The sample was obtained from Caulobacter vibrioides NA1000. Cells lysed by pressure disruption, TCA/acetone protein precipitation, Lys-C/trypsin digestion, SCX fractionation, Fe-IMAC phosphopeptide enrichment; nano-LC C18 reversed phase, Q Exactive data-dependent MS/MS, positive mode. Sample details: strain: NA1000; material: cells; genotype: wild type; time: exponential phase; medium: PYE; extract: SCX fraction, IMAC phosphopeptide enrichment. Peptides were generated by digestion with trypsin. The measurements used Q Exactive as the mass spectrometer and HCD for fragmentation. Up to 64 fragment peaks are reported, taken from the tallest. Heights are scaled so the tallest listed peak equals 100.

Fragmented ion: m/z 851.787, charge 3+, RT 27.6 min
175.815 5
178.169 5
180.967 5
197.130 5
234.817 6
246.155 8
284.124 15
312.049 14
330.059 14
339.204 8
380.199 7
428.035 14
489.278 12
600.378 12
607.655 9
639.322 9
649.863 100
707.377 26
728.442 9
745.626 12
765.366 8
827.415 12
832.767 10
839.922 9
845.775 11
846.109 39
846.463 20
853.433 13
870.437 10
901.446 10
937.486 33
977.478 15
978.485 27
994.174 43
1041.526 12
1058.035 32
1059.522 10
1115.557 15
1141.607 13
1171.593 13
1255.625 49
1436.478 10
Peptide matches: {"RPGSVGSTGLIDDLRQEGDQIIAR": "low"}
Peak identities: 246.155: y2, 600.378: y5, 649.863: y11++, 707.377: y12++, 1255.625: b13, 977.478: b19++, 1041.526: b20++, 1141.607: y22-H2O++, 380.199: b4-H2O, 845.775: parent-H2O+++, 846.109: parent-NH3+++